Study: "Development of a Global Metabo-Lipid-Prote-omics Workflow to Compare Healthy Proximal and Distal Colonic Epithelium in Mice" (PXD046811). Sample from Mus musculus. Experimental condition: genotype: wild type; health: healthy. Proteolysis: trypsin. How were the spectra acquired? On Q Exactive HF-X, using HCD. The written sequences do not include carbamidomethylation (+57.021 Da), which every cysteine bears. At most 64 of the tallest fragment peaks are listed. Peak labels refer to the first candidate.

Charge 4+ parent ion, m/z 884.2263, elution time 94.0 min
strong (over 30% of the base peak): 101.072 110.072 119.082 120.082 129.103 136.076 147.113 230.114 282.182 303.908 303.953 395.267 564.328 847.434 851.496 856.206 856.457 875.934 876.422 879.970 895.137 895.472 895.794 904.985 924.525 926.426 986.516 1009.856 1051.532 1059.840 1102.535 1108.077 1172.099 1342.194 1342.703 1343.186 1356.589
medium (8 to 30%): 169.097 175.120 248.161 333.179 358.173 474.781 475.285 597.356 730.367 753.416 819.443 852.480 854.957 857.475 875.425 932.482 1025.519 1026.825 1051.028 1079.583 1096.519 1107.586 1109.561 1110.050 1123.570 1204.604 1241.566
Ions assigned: 147.113 [y1 +K], 248.161 [y2 +T], 475.285 [y4 +VQ], 564.328 [y10 2+], 904.985 [y16 2+], 986.516 [y17 2+ +Y], 1051.028 [y18 2+ +E], 1107.586 [y19 2+ +L], 1342.194 [y23 2+], 895.137 [y23 3+], 282.182 [b3 +IPA], 395.267 [b4 +L], 851.496 [b8], 1079.583 [b10 +PM], 129.103 [y1-H2O], 1343.186 [b24-H2O 2+], 879.970 [parent-NH3 4+], 101.072 [imm. Q], 110.072 [imm. H], 136.076 [imm. Y], 895.472 [y23 3+ M+1], 1051.532 [y18 2+ M+1], 1342.703 [y23 2+ M+1]
Peptide: IPALLNTQPMLQLEYTATDRHPQALKDVQTK
Match confidence: 0.90
Modifications: none; Chemical formula: C156H257N43O48S; Calculated mass: 3532.8712 Da; Error: +1.4 ppm; Share of listed intensity explained: 41%; Bonds covered: 12 of 30; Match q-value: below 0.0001; From protein: Fatty acid synthase (Fasn, P19096); Protein's organism: Mus musculus; Measured neutral mass: 3532.876 Da; Order not shown by the fragments: I1-A3, L5-Q8, P9-M10, L11-Q12, T16-H21, P22-D27, V28-Q29